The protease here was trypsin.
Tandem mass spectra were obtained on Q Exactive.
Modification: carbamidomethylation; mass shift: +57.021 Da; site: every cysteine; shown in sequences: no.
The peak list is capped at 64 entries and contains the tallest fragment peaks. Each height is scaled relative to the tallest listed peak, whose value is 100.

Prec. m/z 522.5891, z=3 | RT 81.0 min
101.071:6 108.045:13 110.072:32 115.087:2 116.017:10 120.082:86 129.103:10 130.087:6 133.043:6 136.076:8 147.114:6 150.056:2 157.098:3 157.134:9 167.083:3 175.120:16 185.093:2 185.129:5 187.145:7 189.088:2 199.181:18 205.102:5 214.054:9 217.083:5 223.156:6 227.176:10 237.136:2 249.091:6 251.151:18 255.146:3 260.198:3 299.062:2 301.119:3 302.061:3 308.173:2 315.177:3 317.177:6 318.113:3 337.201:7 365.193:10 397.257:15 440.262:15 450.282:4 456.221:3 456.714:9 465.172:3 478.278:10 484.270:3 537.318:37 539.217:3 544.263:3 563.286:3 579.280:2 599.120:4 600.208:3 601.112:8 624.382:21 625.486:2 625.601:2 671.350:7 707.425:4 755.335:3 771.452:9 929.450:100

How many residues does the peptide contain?
A total of 14 residues.

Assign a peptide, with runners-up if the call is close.
TM[+15.9949]SEGCLFGAVHLK, probability 0.99

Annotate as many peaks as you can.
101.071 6 n/a
108.045 13 n/a
110.072 32 imm. H
115.087 2 n/a
116.017 10 n/a
120.082 86 imm. F
129.103 10 y1-H2O
130.087 6 y1-NH3
133.043 6 imm. C(cam)
136.076 8 n/a
147.114 6 y1
150.056 2 n/a
157.098 3 n/a
157.134 9 n/a
167.083 3 n/a
175.120 16 n/a
185.093 2 b2-CH4SO
185.129 5 n/a
187.145 7 n/a
189.088 2 n/a
199.181 18 n/a
205.102 5 n/a
214.054 9 n/a
217.083 5 n/a
223.156 6 n/a
227.176 10 n/a
237.136 2 n/a
249.091 6 b2
251.151 18 n/a
255.146 3 n/a
260.198 3 y2
299.062 2 n/a
301.119 3 n/a
302.061 3 n/a
308.173 2 internal AVH
315.177 3 n/a
317.177 6 n/a
318.113 3 b3-H2O
337.201 7 n/a
365.193 10 internal GAVH
397.257 15 y3
440.262 15 n/a
450.282 4 n/a
456.221 3 n/a
456.714 9 n/a
465.172 3 b4
478.278 10 n/a
484.270 3 n/a
537.318 37 n/a
539.217 3 n/a
544.263 3 n/a
563.286 3 n/a
579.280 2 n/a
599.120 4 n/a
600.208 3 n/a
601.112 8 n/a
624.382 21 y6
625.486 2 n/a
625.601 2 n/a
671.350 7 n/a
707.425 4 n/a
755.335 3 n/a
771.452 9 y7
929.450 100 n/a

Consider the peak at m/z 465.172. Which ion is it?
For m/z 465.172, the assignment is b4: the first 4 residues (TMSE), charge 1+.

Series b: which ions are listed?
b2 and b4.